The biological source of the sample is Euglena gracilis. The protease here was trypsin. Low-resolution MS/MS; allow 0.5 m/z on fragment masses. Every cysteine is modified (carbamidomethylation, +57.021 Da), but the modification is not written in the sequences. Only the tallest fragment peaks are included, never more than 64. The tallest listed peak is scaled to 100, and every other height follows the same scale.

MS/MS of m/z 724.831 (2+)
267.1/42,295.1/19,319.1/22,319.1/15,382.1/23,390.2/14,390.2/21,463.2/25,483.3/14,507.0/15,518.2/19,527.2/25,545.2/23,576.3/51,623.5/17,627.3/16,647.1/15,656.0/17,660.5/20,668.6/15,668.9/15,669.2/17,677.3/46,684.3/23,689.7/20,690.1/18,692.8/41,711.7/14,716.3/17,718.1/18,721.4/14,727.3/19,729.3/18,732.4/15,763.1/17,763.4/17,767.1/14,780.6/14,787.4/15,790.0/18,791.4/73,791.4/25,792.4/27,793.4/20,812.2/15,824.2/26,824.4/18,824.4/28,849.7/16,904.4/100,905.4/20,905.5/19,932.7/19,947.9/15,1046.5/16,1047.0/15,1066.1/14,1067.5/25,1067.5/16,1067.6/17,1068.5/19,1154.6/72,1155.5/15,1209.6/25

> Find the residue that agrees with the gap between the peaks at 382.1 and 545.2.
The peaks are 163.1 apart, matching tyrosine (Y) with residue mass 163.1.

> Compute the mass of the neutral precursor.
(m/z − 1.00728) × 2 = 1447.647 Da.

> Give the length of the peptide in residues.
Number of residues: 12.

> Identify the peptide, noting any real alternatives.
* M(ox)FSYINTWASGR [high]

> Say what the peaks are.
319.1 [y3], 390.2 [y4], 576.3 [y5], 677.3 [y6], 791.4 [y7], 904.4 [y8], 1067.5 [y9], 1154.6 [y10], 295.1 [b2], 382.1 [b3], 545.2 [b4], 527.2 [b4-H2O], 267.1 [a2], 905.4 [y8 M+1], 1155.5 [y10 M+1]

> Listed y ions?
y3, y4, y5, y6, y7, y8, y9 and y10.

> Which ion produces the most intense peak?
The peak at m/z 904.4 belongs to y8, i.e. the last 8 residues (INTWASGR), charge 1+.

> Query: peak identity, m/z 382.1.
Identity of m/z 382.1: b3 - the first 3 residues (MFS), charge 1+.